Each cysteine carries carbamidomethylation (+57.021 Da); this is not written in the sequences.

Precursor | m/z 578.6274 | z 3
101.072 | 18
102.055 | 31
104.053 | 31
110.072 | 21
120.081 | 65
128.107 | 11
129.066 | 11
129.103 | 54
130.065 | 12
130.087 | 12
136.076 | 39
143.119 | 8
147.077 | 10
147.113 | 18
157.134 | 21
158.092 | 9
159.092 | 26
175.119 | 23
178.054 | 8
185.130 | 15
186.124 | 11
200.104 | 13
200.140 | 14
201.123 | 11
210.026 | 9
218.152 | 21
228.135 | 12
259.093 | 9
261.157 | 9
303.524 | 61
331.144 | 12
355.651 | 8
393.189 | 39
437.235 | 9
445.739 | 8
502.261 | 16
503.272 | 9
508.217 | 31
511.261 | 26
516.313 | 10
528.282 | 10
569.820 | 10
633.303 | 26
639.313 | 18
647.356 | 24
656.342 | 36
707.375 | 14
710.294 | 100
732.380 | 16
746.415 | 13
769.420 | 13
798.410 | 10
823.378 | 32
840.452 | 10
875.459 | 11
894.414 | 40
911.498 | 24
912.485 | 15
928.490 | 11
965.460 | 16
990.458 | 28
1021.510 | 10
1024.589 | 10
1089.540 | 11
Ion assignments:
y1+ 175.119
y2+ 393.189
y3+ 508.217
y5+ 710.294
y5++ 355.651
y6+ 823.378
y7+ 894.414
y8+ 965.460
y11++ 639.313
b2+ 186.124
b6+ 528.282
b7+ 656.342
b8+ 769.420
b9+ 840.452
b10+ 911.498
b11+ 1024.589
y1-NH3+ 158.092
b6-NH3+ 511.261
GVA internal 228.135
immonium Q 101.072
immonium M 104.053
immonium W 159.092
Candidate: GKDGVAQIAAIMADW(diox)R
Estimated confidence: 0.90
Other possibilities: none found
PTMs: dioxidation on W15
Precursor error: +2.1 ppm
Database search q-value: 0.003
From protein: Phosphoglucomutase (KB449_35455, A0ABT6TUQ0)
Measured neutral mass: 1732.860 Da
Stretches of unproven order: G1-K2, D3-V5, M12-A13

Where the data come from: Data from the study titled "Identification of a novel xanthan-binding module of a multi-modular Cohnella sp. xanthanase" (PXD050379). Sample organism: Cohnella sp. Experimental condition: strain: 56 VKM B-36720; genome: JAZDQE000000000; material: culture supernatant (secretome); extract: in-gel tryptic digest. Enzyme used for proteolysis: trypsin. Instrument used: Q Exactive HF. Fragmentation used: HCD.